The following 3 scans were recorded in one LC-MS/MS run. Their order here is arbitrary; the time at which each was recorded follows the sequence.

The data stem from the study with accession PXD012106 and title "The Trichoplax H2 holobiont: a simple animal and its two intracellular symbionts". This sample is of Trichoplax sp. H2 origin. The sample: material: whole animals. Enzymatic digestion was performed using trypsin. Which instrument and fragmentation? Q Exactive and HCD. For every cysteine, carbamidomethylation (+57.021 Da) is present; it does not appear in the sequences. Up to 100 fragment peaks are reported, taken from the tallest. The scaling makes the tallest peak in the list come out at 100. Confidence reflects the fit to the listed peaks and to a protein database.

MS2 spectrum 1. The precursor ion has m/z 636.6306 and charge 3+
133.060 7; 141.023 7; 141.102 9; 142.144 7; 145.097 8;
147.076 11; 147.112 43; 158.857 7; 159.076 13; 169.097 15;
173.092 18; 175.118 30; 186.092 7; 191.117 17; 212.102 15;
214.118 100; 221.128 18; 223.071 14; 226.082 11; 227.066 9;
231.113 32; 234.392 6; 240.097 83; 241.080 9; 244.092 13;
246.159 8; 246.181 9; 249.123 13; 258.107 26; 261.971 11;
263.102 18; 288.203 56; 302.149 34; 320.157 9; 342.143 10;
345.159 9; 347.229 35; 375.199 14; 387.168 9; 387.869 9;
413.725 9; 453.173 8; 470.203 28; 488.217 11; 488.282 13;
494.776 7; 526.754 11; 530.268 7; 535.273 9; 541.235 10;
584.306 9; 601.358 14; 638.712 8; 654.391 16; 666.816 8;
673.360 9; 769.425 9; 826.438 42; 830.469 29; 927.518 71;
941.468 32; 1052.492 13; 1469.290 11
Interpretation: EQFTAFDQDGN[Deamidated]GHITVK
Certainty: 98%
Other possibilities: n/a
Ion assignments:
* 240.097 = b2-H2O
* 147.112 = y1
* 826.438 = y8
* 347.229 = y3
* 941.468 = y9
* 258.107 = b2
* 654.391 = y6
* 1052.492 = y10-NH3
* 526.754 = y10-NH3++
* 488.217 = b4-H2O
* 769.425 = y7
* 241.080 = b2-NH3
* 535.273 = y10++
* 413.725 = y8++
* 387.168 = b3-H2O
* 246.181 = y2
tR = 346.8 min

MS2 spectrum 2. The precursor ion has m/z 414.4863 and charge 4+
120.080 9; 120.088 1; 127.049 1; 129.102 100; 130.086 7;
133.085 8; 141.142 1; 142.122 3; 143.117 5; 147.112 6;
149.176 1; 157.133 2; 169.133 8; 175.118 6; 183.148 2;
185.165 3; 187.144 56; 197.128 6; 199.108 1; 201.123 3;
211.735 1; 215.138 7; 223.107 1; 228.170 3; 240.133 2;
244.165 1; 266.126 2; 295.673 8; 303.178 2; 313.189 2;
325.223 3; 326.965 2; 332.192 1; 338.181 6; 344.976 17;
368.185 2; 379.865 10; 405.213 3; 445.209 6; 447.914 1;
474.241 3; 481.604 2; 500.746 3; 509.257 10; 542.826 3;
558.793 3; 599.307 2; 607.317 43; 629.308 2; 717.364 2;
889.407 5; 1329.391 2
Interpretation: TIVKPVKGDKN[Deamidated]GNQR
Certainty: 98%
Other possibilities: n/a
Ion assignments:
* 187.144 = a2
* 607.317 = y11++
* 509.257 = y9++
* 215.138 = b2
* 175.118 = y1
* 197.128 = b2-H2O
* 445.209 = y8++
* 889.407 = y8
* 405.213 = y11+++
* 325.223 = internal VKP
* 474.241 = y4
* 558.793 = y10++
* 500.746 = y9-NH3++
* 303.178 = y2
* 717.364 = y6
* 447.914 = y12+++
tR = 355.8 min

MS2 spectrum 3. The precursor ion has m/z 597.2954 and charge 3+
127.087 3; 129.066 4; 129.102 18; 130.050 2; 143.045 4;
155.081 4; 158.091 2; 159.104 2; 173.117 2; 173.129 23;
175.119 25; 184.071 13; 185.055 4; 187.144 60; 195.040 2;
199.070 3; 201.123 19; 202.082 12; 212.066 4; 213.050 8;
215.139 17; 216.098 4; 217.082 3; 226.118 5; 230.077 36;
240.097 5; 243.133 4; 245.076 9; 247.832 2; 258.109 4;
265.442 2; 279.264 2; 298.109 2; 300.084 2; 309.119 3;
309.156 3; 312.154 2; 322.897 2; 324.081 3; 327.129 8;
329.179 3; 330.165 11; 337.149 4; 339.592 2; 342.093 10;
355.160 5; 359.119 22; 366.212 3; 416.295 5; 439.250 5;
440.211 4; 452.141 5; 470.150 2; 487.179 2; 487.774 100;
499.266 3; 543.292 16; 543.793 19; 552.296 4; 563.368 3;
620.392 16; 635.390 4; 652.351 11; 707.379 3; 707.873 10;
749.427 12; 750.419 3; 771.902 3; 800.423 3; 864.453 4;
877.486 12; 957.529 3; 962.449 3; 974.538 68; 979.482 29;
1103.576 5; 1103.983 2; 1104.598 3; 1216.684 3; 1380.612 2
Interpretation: NDEQSLEPGAEGFLKR
Certainty: 99%
Other possibilities: n/a
Ion assignments:
* 487.774 = y9++
* 974.538 = y9
* 230.077 = b2
* 175.119 = y1
* 173.129 = internal SL-CO
* 359.119 = b3
* 201.123 = internal SL
* 543.793 = y10-H2O++ M+1
* 215.139 = internal LE-CO
* 620.392 = y5
* 543.292 = y10-H2O++
* 749.427 = y6
* 877.486 = y8
* 202.082 = a2
* 652.351 = y12++
* 330.165 = internal SLE
* 342.093 = b3-NH3
* 707.873 = y13-NH3++
* 245.076 = internal DE
* 213.050 = b2-NH3
* 439.250 = y8++
* 1103.576 = y10
* 355.160 = internal EPGA
* 226.118 = internal PGA
* 240.097 = internal EQ-H2O
* 416.295 = y3
* 155.081 = internal PG
* 243.133 = internal LE
* 129.066 = internal GA
* 258.109 = internal EQ
* 216.098 = internal QS
* 212.066 = b2-H2O
* 552.296 = y10++
* 707.379 = y13-H2O++
* 771.902 = y14-H2O++
* 217.082 = internal DE-CO
* 957.529 = y9-NH3
* 563.368 = y4
* 366.212 = y6-H2O++
* 127.087 = internal PG-CO
* 329.179 = internal QSL
* 1216.684 = y11
* 312.154 = internal SLE-H2O
* 470.150 = b4-NH3
* 158.091 = y1-NH3
* 487.179 = b4
tR = 354.5 min